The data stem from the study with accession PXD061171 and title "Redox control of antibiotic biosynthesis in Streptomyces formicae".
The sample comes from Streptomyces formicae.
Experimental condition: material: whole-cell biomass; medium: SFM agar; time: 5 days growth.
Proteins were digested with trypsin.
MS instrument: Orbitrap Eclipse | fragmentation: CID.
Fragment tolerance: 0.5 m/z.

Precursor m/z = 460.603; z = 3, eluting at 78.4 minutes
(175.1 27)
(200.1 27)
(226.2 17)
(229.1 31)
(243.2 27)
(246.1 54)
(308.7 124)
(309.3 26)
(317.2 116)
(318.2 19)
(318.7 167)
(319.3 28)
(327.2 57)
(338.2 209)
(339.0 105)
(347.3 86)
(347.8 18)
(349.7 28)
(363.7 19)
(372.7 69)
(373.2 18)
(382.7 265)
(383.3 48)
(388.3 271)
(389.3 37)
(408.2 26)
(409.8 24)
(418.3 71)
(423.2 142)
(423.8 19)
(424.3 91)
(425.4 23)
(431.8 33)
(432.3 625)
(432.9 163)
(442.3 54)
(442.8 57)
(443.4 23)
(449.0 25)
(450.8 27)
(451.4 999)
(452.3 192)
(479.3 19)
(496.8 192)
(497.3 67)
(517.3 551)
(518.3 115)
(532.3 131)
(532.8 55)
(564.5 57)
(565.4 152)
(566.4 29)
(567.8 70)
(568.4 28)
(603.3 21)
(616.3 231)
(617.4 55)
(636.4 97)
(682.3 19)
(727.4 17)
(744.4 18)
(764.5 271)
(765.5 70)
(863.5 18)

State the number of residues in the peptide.
Length: 10 residues.

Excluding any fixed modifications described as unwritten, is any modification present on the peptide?
Yes; a TMTpro tag on the N-terminus.

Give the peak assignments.
432.3: b5^2+, 517.3: y5, 764.5: b4, 388.3: y4, 616.3: y6, 496.8: b6^2+, 318.7: b3^2+, 565.4: b2, 532.3: b7^2+, 308.7: y6^2+, 317.2: y3, 518.3: y5 M+1, 636.4: b3, 418.3: b1, 567.8: b8^2+, 765.5: b4 M+1, 372.7: y7^2+, 617.4: y6 M+1, 246.1: y2, 389.3: y4 M+1, 229.1: y2-NH3, 566.4: b2 M+1, 175.1: y1, 408.2: y8^2+, 603.3: b9^2+, 863.5: b5, 744.4: y7

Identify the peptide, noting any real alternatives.
(+304.21)-LFAQVEAAAR (confidence 99%)

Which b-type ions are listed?
b1, b2, b3, b4, b5, b6, b7, b8 and b9.

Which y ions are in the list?
y1, y2, y3, y4, y5, y6, y7 and y8.